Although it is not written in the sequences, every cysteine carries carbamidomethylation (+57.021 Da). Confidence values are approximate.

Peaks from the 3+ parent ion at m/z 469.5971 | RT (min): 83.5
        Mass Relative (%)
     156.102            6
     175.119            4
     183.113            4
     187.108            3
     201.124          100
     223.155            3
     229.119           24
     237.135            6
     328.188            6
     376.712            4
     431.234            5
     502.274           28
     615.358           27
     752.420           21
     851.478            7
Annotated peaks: 175.119 = y1 +R, 431.234 = y3 +QQ, 502.274 = y4 +A, 615.358 = y5 +I, 752.420 = y6 +H, 376.712 = y6^2, 851.478 = y7 +V, 229.119 = b2 +DI, 201.124 = a2, 237.135 = internal VH, 328.188 = internal IDV
First choice: DIIDVVHIAQQR
Conf.: confident
Modified residues: none
Cleavages seen: 7 of 11
Source protein: Glutamine--fructose-6-phosphate aminotransferase [isomerizing] (GFA_2, B8CDW8)
Residues: 446-457
Order not shown by the fragments: D1-I2, I3-V5

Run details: Sample conditions: organism: Thalassiosira pseudonana; strain: CCMP1335; material: whole cells; treatment: cobalt added (no zinc); time: log phase; medium: EDTA-buffered trace metal seawater medium. Protein cleavage by trypsin. The spectra were recorded on Q Exactive.